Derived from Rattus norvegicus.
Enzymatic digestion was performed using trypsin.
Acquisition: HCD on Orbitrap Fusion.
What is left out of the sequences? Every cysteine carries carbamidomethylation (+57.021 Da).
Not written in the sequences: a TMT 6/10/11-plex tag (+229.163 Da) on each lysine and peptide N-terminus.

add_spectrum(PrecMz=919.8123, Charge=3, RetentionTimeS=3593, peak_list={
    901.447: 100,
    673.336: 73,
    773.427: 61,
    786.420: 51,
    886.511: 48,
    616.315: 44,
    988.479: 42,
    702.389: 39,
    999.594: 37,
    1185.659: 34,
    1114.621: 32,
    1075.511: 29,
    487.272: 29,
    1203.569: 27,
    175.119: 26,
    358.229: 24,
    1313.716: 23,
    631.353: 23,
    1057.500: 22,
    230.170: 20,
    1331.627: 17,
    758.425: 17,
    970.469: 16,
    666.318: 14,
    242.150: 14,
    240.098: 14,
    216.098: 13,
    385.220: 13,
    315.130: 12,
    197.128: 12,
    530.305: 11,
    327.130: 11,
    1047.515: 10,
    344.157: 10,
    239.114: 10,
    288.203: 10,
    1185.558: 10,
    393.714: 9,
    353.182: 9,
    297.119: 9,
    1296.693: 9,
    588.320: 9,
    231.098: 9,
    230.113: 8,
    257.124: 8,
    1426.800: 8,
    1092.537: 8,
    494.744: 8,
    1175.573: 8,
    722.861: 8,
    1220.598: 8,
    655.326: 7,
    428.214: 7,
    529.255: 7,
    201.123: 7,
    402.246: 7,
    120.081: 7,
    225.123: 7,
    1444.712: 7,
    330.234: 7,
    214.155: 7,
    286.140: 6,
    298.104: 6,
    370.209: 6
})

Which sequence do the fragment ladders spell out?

The precursor has m/z 919.8123 and charge 3+, which gives a neutral mass of 2756.415 Da.

y series, read from the C-terminus, beginning at water plus a proton (19.018):
y1 175.119: +156.101 = R
y2 288.203: +113.084 = L/I
y3 402.246: +114.043 = N
y4 530.305: +128.059 = Q
y5 631.353: +101.048 = T
y6 702.389: +71.036 = A
y7 773.427: +71.038 = A
y8 886.511: +113.084 = L/I
y9 999.594: +113.083 = L/I
y10 1114.621: +115.027 = D
y11 1185.659: +71.038 = A
y12 1313.716: +128.057 = Q
y13 1426.800: +113.084 = L/I
Mass difference, last y ion to MH+: 1330.62 = a gap, left open

b ladder, starting at 1.007 for a proton, read from the N-terminus:
b1 358.229: +357.222 = Q with the terminal +229.16
b2 487.272: +129.043 = E
b3 616.315: +129.043 = E
b4 673.336: +57.021 = G
b5 786.420: +113.084 = L/I
b6 901.447: +115.027 = D
b7 988.479: +87.032 = S
b8 1075.511: +87.032 = S
b9 1203.569: +128.058 = Q
b10 1331.627: +128.058 = Q
b11 1444.712: +113.085 = L/I

The peptide QEEGLDSSQQLQADILAATQNLR is the match, with a theoretical mass of 2756.414 Da. Note that the steps do not separate L from I.

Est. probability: 0.99
Assignments: 175.119 [y(1)], 214.155 [internal-QL-CO], 216.098 [internal-SQ], 230.113 [internal-TQ], 230.170 [tag ion], 242.150 [internal-QL], 257.124 [internal-QQ], 286.140 [internal-GLD], 288.203 [y(2)], 315.130 [internal-QAD], 330.234 [a(1)], 344.157 [internal-SQQ], 358.229 [b(1)], 370.209 [internal-QQL], 385.220 [y(3)-NH3], 402.246 [y(3)], 428.214 [internal-LQAD], 487.272 [b(2)], 530.305 [y(4)], 588.320 [a(3)], 616.315 [b(3)], 631.353 [y(5)], 655.326 [b(4)-H2O], 673.336 [b(4)], 702.389 [y(6)], 758.425 [a(5)], 773.427 [y(7)], 786.420 [b(5)], 886.511 [y(8)], 901.447 [b(6)], 970.469 [b(7)-H2O], 988.479 [b(7)], 999.594 [y(9)], 1047.515 [a(8)], 1057.500 [b(8)-H2O], 1075.511 [b(8)], 1114.621 [y(10)], 1175.573 [a(9)], 1185.558 [b(9)-H2O], 1185.659 [y(11)], 1203.569 [b(9)], 1296.693 [y(12)-NH3], 1313.716 [y(12)], 1331.627 [b(10)], 1426.800 [y(13)], 1444.712 [b(11)]